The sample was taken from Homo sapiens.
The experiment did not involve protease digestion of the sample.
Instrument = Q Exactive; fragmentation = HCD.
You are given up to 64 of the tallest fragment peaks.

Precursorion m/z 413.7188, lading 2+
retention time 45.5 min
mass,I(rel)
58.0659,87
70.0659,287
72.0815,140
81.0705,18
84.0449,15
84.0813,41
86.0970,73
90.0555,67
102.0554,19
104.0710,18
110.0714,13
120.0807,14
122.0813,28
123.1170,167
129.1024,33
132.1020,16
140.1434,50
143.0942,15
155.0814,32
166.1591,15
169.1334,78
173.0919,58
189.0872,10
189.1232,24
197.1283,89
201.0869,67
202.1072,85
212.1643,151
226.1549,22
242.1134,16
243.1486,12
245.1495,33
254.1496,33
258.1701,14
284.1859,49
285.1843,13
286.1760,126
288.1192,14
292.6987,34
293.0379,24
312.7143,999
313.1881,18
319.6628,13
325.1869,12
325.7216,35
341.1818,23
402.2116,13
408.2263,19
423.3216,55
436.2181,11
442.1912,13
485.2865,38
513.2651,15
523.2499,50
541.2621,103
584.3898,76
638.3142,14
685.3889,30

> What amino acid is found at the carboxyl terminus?
A (alanine).

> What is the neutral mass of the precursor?
By the relation M = (m/z − 1.00728) × 2, M is 825.423 Da.

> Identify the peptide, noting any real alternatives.
AESPGVPVA
Certainty: high
Could also be: none

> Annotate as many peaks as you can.
- 70.0659: Imm-P
- 72.0815: Imm-V
- 84.0449: Imm-E-H2O
- 90.0555: y1
- 102.0554: Imm-E
- 173.0919: a2
- 189.1232: y2
- 201.0869: b2
- 242.1134: internal SPG
- 254.1496: internal PGV
- 286.1760: y3
- 288.1192: b3
- 341.1818: internal SPGV
- 442.1912: b5
- 513.2651: a6
- 523.2499: b6-H2O
- 541.2621: b6
- 638.3142: b7

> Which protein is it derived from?
Xylosyltransferase 2 (XYLT2, Q9H1B5), residues 85 to 93.

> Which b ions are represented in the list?
b2, b3, b5, b6 and b7.

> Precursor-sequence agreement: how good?
Since the calculated m/z is 413.7189, the error works out to -0.2 ppm.